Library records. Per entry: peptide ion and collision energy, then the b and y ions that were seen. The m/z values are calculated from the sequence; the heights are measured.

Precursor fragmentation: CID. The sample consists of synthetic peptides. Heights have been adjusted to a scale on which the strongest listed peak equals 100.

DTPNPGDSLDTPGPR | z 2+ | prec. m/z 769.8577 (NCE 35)
mz 217.082; relInt 1; ann b2,
mz 272.172; relInt 1; ann y2,
mz 314.135; relInt 1; ann b3,
mz 329.193; relInt 1; ann y3,
mz 426.246; relInt 7; ann y4,
mz 428.178; relInt 2; ann b4,
mz 479.235; relInt 1; ann y9^2,
mz 525.230; relInt 1; ann b5,
mz 527.294; relInt 7; ann y5,
mz 556.273; relInt 5; ann y11^2,
mz 582.252; relInt 1; ann b6,
mz 613.294; relInt 1; ann y12^2,
mz 642.321; relInt 3; ann y6,
mz 661.820; relInt 100; ann y13^2,
mz 697.279; relInt 1; ann b7,
mz 712.344; relInt 1; ann y14^2,
mz 755.405; relInt 2; ann y7,
mz 784.311; relInt 1; ann b8,
mz 842.437; relInt 5; ann y8,
mz 897.395; relInt 1; ann b9,
mz 957.464; relInt 1; ann y9,
mz 1012.422; relInt 3; ann b10,
mz 1014.485; relInt 1; ann y10,
mz 1111.538; relInt 22; ann y11,
mz 1113.469; relInt 4; ann b11,
mz 1210.522; relInt 1; ann b12,
mz 1225.581; relInt 1; ann y12,
mz 1267.544; relInt 1; ann b13,
mz 1322.634; relInt 1; ann y13,
mz 1364.596; relInt 1; ann b14

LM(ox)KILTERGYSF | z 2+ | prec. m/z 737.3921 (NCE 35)
mz 253.118; relInt 3; ann y2,
mz 261.127; relInt 7; ann b2,
mz 379.677; relInt 1; ann y6^2,
mz 389.222; relInt 10; ann b3,
mz 416.182; relInt 1; ann y3,
mz 423.244; relInt 1; ann b7^2,
mz 430.201; relInt 1; ann y7^2,
mz 473.203; relInt 1; ann y4,
mz 501.294; relInt 3; ann b8^2,
mz 502.306; relInt 18; ann b4,
mz 529.805; relInt 1; ann b9^2,
mz 543.285; relInt 1; ann y9^2,
mz 607.332; relInt 52; ann y10^2,
mz 611.337; relInt 30; ann b10^2,
mz 615.390; relInt 12; ann b5,
mz 629.304; relInt 13; ann y5,
mz 654.853; relInt 33; ann b11^2,
mz 680.850; relInt 13; ann y11^2,
mz 716.438; relInt 4; ann b6,
mz 758.347; relInt 13; ann y6,
mz 845.480; relInt 4; ann b7,
mz 859.394; relInt 47; ann y7,
mz 972.479; relInt 100; ann y8,
mz 1001.581; relInt 5; ann b8,
mz 1058.603; relInt 2; ann b9,
mz 1085.563; relInt 50; ann y9,
mz 1213.658; relInt 28; ann y10,
mz 1221.666; relInt 5; ann b10,
mz 1308.698; relInt 1; ann b11,
mz 1360.693; relInt 1; ann y11

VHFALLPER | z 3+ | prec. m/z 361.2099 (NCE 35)
mz 119.071; relInt 1; ann b2^2,
mz 175.119; relInt 1; ann y1,
mz 201.111; relInt 40; ann y3^2,
mz 228.124; relInt 1; ann b4^2,
mz 237.135; relInt 1; ann b2,
mz 257.653; relInt 4; ann y4^2,
mz 284.666; relInt 2; ann b5^2,
mz 304.162; relInt 5; ann y2,
mz 314.195; relInt 1; ann y5^2,
mz 341.208; relInt 100; ann b6^2,
mz 349.713; relInt 2; ann y6^2,
mz 384.203; relInt 1; ann b3,
mz 389.734; relInt 1; ann b7^2,
mz 401.214; relInt 77; ann y3,
mz 423.248; relInt 1; ann y7^2,
mz 454.255; relInt 1; ann b8^2,
mz 455.240; relInt 1; ann b4,
mz 514.298; relInt 2; ann y4,
mz 568.324; relInt 18; ann b5,
mz 627.382; relInt 1; ann y5,
mz 681.408; relInt 16; ann b6,
mz 778.461; relInt 1; ann b7

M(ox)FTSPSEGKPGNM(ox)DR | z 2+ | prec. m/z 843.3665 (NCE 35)
mz 290.146; relInt 3; ann y2,
mz 295.111; relInt 5; ann b2,
mz 396.159; relInt 4; ann b3,
mz 417.200; relInt 1; ann y7^2,
mz 437.181; relInt 3; ann y3,
mz 445.711; relInt 1; ann y8^2,
mz 483.191; relInt 6; ann b4,
mz 491.221; relInt 1; ann b9^2,
mz 510.232; relInt 2; ann y9^2,
mz 551.224; relInt 2; ann y4,
mz 553.748; relInt 3; ann y10^2,
mz 568.258; relInt 2; ann b11^2,
mz 580.244; relInt 2; ann b5,
mz 602.275; relInt 14; ann y11^2,
mz 608.246; relInt 5; ann y5,
mz 625.280; relInt 2; ann b12^2,
mz 645.791; relInt 14; ann y12^2,
mz 667.276; relInt 2; ann b6,
mz 696.315; relInt 22; ann y13^2,
mz 705.298; relInt 100; ann y6,
mz 756.311; relInt 2; ann b14^2,
mz 769.849; relInt 6; ann y14^2,
mz 796.318; relInt 13; ann b7,
mz 833.393; relInt 3; ann y7,
mz 853.340; relInt 3; ann b8,
mz 890.415; relInt 24; ann y8,
mz 981.435; relInt 25; ann b9,
mz 1019.457; relInt 7; ann y9,
mz 1078.487; relInt 1; ann b10,
mz 1106.490; relInt 2; ann y10,
mz 1135.509; relInt 1; ann b11,
mz 1203.542; relInt 34; ann y11,
mz 1249.552; relInt 1; ann b12,
mz 1290.574; relInt 8; ann y12,
mz 1391.622; relInt 3; ann y13,
mz 1396.587; relInt 1; ann b13,
mz 1511.614; relInt 9; ann b14

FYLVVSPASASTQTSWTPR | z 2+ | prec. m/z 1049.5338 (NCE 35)
mz 311.139; relInt 2; ann b2,
mz 373.219; relInt 12; ann y3,
mz 424.223; relInt 7; ann b3,
mz 523.292; relInt 12; ann b4,
mz 532.262; relInt 1; ann y9^2,
mz 559.299; relInt 4; ann y4,
mz 611.297; relInt 1; ann y11^2,
mz 622.360; relInt 13; ann b5,
mz 646.331; relInt 11; ann y5,
mz 695.341; relInt 3; ann y13^2,
mz 709.392; relInt 11; ann b6,
mz 738.857; relInt 3; ann y14^2,
mz 747.378; relInt 11; ann y6,
mz 788.392; relInt 3; ann y15^2,
mz 806.445; relInt 1; ann b7,
mz 837.926; relInt 7; ann y16^2,
mz 875.437; relInt 6; ann y7,
mz 877.482; relInt 5; ann b8,
mz 894.468; relInt 4; ann y17^2,
mz 964.514; relInt 5; ann b9,
mz 976.485; relInt 9; ann y8,
mz 1035.551; relInt 7; ann b10,
mz 1063.517; relInt 24; ann y9,
mz 1122.583; relInt 4; ann b11,
mz 1134.554; relInt 12; ann y10,
mz 1221.586; relInt 12; ann y11,
mz 1223.631; relInt 2; ann b12,
mz 1292.623; relInt 3; ann y12,
mz 1351.689; relInt 5; ann b13,
mz 1389.676; relInt 100; ann y13,
mz 1452.737; relInt 5; ann b14,
mz 1476.708; relInt 88; ann y14,
mz 1539.769; relInt 4; ann b15,
mz 1575.776; relInt 27; ann y15,
mz 1674.845; relInt 4; ann y16,
mz 1725.848; relInt 20; ann b16,
mz 1787.929; relInt 1; ann y17,
mz 1826.896; relInt 12; ann b17,
mz 1923.949; relInt 1; ann b18

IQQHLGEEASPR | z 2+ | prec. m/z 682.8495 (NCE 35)
mz 242.150; relInt 8; ann b2,
mz 272.172; relInt 7; ann y2,
mz 359.204; relInt 12; ann y3,
mz 370.208; relInt 6; ann b3,
mz 430.241; relInt 21; ann y4,
mz 498.249; relInt 7; ann y9^2,
mz 503.751; relInt 1; ann b9^2,
mz 507.267; relInt 18; ann b4,
mz 547.267; relInt 1; ann b10^2,
mz 559.283; relInt 19; ann y5,
mz 562.278; relInt 12; ann y10^2,
mz 620.352; relInt 48; ann b5,
mz 626.307; relInt 7; ann y11^2,
mz 677.373; relInt 1; ann b6,
mz 688.326; relInt 1; ann y6,
mz 745.348; relInt 100; ann y7,
mz 806.416; relInt 10; ann b7,
mz 858.432; relInt 48; ann y8,
mz 935.458; relInt 15; ann b8,
mz 995.490; relInt 52; ann y9,
mz 1006.495; relInt 8; ann b9,
mz 1093.527; relInt 12; ann b10,
mz 1123.549; relInt 32; ann y10,
mz 1190.580; relInt 1; ann b11,
mz 1251.608; relInt 1; ann y11

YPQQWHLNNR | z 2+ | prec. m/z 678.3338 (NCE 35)
mz 261.123; relInt 3; ann b2,
mz 289.162; relInt 6; ann y2,
mz 327.178; relInt 2; ann y5^2,
mz 389.182; relInt 6; ann b3,
mz 403.205; relInt 23; ann y3,
mz 420.217; relInt 3; ann y6^2,
mz 420.693; relInt 1; ann b6^2,
mz 477.235; relInt 1; ann b7^2,
mz 484.246; relInt 3; ann y7^2,
mz 516.289; relInt 38; ann y4,
mz 517.241; relInt 19; ann b4,
mz 534.257; relInt 1; ann b8^2,
mz 548.276; relInt 27; ann y8^2,
mz 591.278; relInt 1; ann b9^2,
mz 596.802; relInt 100; ann y9^2,
mz 653.348; relInt 59; ann y5,
mz 703.320; relInt 11; ann b5,
mz 839.427; relInt 54; ann y6,
mz 840.379; relInt 34; ann b6,
mz 953.463; relInt 18; ann b7,
mz 967.486; relInt 42; ann y7,
mz 1067.506; relInt 4; ann b8,
mz 1095.544; relInt 19; ann y8,
mz 1181.549; relInt 5; ann b9,
mz 1192.597; relInt 1; ann y9

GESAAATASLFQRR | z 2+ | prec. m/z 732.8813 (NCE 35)
mz 274.103; relInt 2; ann b3,
mz 331.220; relInt 1; ann y2,
mz 345.140; relInt 2; ann b4,
mz 416.178; relInt 3; ann b5,
mz 439.254; relInt 2; ann y7^2,
mz 459.279; relInt 2; ann y3,
mz 487.215; relInt 2; ann b6,
mz 489.778; relInt 3; ann y8^2,
mz 525.296; relInt 5; ann y9^2,
mz 560.815; relInt 6; ann y10^2,
mz 588.262; relInt 3; ann b7,
mz 596.333; relInt 4; ann y11^2,
mz 606.347; relInt 3; ann y4,
mz 639.849; relInt 100; ann y12^2,
mz 659.299; relInt 4; ann b8,
mz 704.371; relInt 7; ann y13^2,
mz 719.431; relInt 3; ann y5,
mz 746.332; relInt 5; ann b9,
mz 806.463; relInt 4; ann y6,
mz 859.416; relInt 1; ann b10,
mz 877.500; relInt 3; ann y7,
mz 978.548; relInt 4; ann y8,
mz 1006.484; relInt 1; ann b11,
mz 1049.585; relInt 2; ann y9,
mz 1120.622; relInt 2; ann y10,
mz 1134.543; relInt 1; ann b12,
mz 1191.659; relInt 1; ann y11,
mz 1278.691; relInt 1; ann y12,
mz 1290.644; relInt 13; ann b13

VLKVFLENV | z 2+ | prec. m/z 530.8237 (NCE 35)
mz 213.160; relInt 28; ann b2,
mz 232.129; relInt 41; ann y2,
mz 341.255; relInt 21; ann b3,
mz 350.741; relInt 1; ann b6^2,
mz 361.172; relInt 36; ann y3,
mz 415.263; relInt 7; ann b7^2,
mz 424.747; relInt 1; ann y7^2,
mz 440.323; relInt 47; ann b4,
mz 472.284; relInt 57; ann b8^2,
mz 474.256; relInt 70; ann y4,
mz 481.289; relInt 6; ann y8^2,
mz 587.392; relInt 70; ann b5,
mz 621.324; relInt 30; ann y5,
mz 700.476; relInt 67; ann b6,
mz 720.393; relInt 62; ann y6,
mz 829.518; relInt 79; ann b7,
mz 848.488; relInt 100; ann y7,
mz 943.561; relInt 26; ann b8,
mz 961.572; relInt 8; ann y8

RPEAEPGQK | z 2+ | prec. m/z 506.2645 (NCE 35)
mz 147.113; relInt 2; ann y1,
mz 254.161; relInt 6; ann b2,
mz 275.171; relInt 3; ann y2,
mz 315.166; relInt 1; ann y6^2,
mz 332.193; relInt 3; ann y3,
mz 340.672; relInt 9; ann b6^2,
mz 379.688; relInt 3; ann y7^2,
mz 383.204; relInt 5; ann b3,
mz 428.214; relInt 100; ann y8^2,
mz 429.246; relInt 95; ann y4,
mz 433.212; relInt 6; ann b8^2,
mz 558.288; relInt 2; ann y5,
mz 583.283; relInt 64; ann b5,
mz 629.325; relInt 8; ann y6,
mz 737.358; relInt 7; ann b7,
mz 758.368; relInt 5; ann y7,
mz 865.416; relInt 13; ann b8

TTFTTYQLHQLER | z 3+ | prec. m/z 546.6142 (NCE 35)
mz 175.119; relInt 17; ann y1,
mz 203.103; relInt 50; ann b2,
mz 209.126; relInt 1; ann y3^2,
mz 273.156; relInt 1; ann y4^2,
mz 304.162; relInt 2; ann y2,
mz 341.685; relInt 4; ann y5^2,
mz 350.171; relInt 5; ann b3,
mz 398.227; relInt 6; ann y6^2,
mz 417.246; relInt 3; ann y3,
mz 451.219; relInt 6; ann b4,
mz 462.257; relInt 6; ann y7^2,
mz 543.788; relInt 1; ann y8^2,
mz 545.304; relInt 1; ann y4,
mz 552.266; relInt 1; ann b5,
mz 594.312; relInt 55; ann y9^2,
mz 644.836; relInt 100; ann y10^2,
mz 667.841; relInt 1; ann b11^2,
mz 682.363; relInt 7; ann y5,
mz 715.330; relInt 1; ann b6,
mz 732.362; relInt 1; ann b12^2,
mz 768.894; relInt 8; ann y12^2,
mz 795.447; relInt 6; ann y6,
mz 843.388; relInt 1; ann b7,
mz 923.506; relInt 1; ann y7,
mz 956.472; relInt 1; ann b8,
mz 1086.569; relInt 1; ann y8,
mz 1187.617; relInt 1; ann y9

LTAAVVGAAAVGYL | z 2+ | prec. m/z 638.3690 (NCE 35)
mz 215.139; relInt 2; ann b2,
mz 286.176; relInt 4; ann b3,
mz 295.165; relInt 6; ann y2,
mz 352.187; relInt 14; ann y3,
mz 357.213; relInt 8; ann b4,
mz 451.255; relInt 22; ann y4,
mz 456.282; relInt 62; ann b5,
mz 522.292; relInt 33; ann y5,
mz 555.350; relInt 53; ann b6,
mz 593.329; relInt 47; ann y6,
mz 612.372; relInt 9; ann b7,
mz 664.366; relInt 6; ann y7,
mz 683.409; relInt 33; ann b8,
mz 721.388; relInt 51; ann y8,
mz 754.446; relInt 25; ann b9,
mz 820.456; relInt 100; ann y9,
mz 825.483; relInt 23; ann b10,
mz 919.525; relInt 9; ann y10,
mz 924.551; relInt 35; ann b11,
mz 981.573; relInt 19; ann b12,
mz 990.562; relInt 9; ann y11,
mz 1061.599; relInt 1; ann y12,
mz 1144.636; relInt 32; ann b13,
mz 1162.647; relInt 1; ann y13